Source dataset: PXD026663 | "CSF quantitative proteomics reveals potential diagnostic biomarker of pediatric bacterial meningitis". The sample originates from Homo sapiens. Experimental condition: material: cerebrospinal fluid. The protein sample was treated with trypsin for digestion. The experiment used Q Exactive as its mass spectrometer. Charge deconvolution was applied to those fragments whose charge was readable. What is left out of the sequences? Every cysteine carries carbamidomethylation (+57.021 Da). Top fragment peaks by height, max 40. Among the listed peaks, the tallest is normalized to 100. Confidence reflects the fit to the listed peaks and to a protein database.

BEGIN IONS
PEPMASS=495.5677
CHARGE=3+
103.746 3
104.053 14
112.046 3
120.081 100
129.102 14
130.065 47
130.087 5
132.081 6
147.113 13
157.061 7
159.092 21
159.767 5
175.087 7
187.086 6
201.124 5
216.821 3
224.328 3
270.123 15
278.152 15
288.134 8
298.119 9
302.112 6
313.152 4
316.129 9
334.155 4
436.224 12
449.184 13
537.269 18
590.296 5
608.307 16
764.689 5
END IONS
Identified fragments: 104.053: imm. M, 120.081: imm. F, 129.102: y1-H2O, 130.087: y1-NH3, 147.113: y1, 159.092: imm. W, 278.152: y2, 288.134: a2, 298.119: b2-H2O, 302.112: int. WD, 316.129: b2, 334.155: int. WF, 436.224: y4, 449.184: int. FWD, 537.269: y5, 590.296: y6-H2O, 608.307: y6
Best candidate: EWFWDLATGTMK (secure)
Modified residues: none
Intensity explained: 70%
Cleavages seen: 6 of 11
Protein match: Hemopexin (HPX, P02790)
Measured neutral mass: 1483.681 Da